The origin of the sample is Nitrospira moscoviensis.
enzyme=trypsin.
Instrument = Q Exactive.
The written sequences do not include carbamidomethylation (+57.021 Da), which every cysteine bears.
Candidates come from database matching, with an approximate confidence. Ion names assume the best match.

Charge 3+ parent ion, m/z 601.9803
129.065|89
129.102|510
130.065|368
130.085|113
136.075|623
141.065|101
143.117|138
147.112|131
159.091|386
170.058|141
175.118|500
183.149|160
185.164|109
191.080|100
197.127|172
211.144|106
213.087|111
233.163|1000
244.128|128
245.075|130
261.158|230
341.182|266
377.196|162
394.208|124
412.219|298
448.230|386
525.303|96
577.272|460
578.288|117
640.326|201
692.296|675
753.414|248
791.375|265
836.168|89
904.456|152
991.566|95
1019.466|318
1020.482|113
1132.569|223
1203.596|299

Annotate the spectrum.
175.118 y1 +R, 377.196 y3 +MA, 448.230 y4 +A, 577.272 y5 +E, 692.296 y6 +D, 791.375 y7 +V, 904.456 y8 +L, 1019.466 y9 +D, 1132.569 y10 +I, 1203.596 y11 +A, 261.158 b2 +FL, 233.163 a2, 183.149 int. LP-CO, 211.144 int. LP, 213.087 int. PD, 244.128 int. DK, 245.075 int. DE, 341.182 int. PDK, 412.219 int. PDKA, 525.303 int. PDKAI, 640.326 int. PDKAID

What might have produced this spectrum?
FLPDKAIDLVDEAMAR
Certainty: 0.99
Other contenders: none in contention

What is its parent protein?
Chaperone protein ClpB (clpB, A0A0K2GCG7), residues 384 to 399.

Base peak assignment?
m/z 233.163 is labelled a2, which refers to the first 2 residues (FL), charge 1+, minus CO.